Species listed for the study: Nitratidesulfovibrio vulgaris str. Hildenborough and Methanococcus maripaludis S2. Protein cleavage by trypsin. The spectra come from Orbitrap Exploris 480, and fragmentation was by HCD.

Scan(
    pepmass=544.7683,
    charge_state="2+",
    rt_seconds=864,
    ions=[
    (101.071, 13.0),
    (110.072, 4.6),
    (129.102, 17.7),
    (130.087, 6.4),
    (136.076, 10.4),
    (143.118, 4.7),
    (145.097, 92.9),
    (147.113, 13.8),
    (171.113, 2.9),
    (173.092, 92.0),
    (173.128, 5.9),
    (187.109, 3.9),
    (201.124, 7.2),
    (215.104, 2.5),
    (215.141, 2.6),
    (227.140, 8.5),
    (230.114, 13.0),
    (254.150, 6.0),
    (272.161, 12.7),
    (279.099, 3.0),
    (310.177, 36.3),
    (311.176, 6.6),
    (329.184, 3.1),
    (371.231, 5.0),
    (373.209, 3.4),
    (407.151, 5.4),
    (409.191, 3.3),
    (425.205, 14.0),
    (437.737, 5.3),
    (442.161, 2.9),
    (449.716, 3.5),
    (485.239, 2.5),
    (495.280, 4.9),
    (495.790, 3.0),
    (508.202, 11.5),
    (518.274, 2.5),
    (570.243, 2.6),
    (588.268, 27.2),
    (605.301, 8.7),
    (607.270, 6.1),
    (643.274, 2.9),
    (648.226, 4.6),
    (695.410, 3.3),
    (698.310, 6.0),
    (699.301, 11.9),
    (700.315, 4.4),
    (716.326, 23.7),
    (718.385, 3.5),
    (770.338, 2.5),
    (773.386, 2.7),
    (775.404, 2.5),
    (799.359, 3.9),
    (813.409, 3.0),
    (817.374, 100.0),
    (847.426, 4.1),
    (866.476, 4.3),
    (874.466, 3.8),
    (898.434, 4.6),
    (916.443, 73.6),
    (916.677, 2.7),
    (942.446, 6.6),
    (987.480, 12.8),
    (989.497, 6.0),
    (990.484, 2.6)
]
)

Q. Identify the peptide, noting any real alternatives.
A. TAVTQYDYK
P(correct): 0.99

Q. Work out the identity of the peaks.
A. 817.374 (y(6)), 145.097 (a(2)), 173.092 (b(2)), 916.443 (y(7)), 310.177 (y(2)), 588.268 (y(4)), 716.326 (y(5)), 129.102 (y(1)-H2O), 425.205 (y(3)), 147.113 (y(1)), 230.114 (int. TQ), 101.071 (imm(Q)), 987.480 (y(8)), 272.161 (b(3)), 699.301 (y(5)-NH3), 508.202 (int. TQYD), 136.076 (imm(Y)), 201.124 (int. VT), 130.087 (y(1)-NH3), 254.150 (b(3)-H2O), 698.310 (y(5)-H2O), 173.128 (int. VT-CO), 143.118 (int. AV-CO), 898.434 (y(7)-H2O), 799.359 (y(6)-H2O), 449.716 (y(7)-H2O 2+), 373.209 (b(4)), 409.191 (y(6) 2+), 329.184 (int. VTQ), 279.099 (int. YD), 171.113 (int. AV), 442.161 (int. YDY), 485.239 (y(8)-H2O 2+)

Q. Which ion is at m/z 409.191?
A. m/z 409.191 is labelled y(6) 2+, which refers to the last 6 residues (TQYDYK), charge 2+.

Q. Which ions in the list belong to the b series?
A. b2, b3 and b4.

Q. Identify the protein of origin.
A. Phosphoribosylaminoimidazole-succinocarboxamide synthase (purC, Q6LZT3, Methanococcus maripaludis), residues 124 to 132.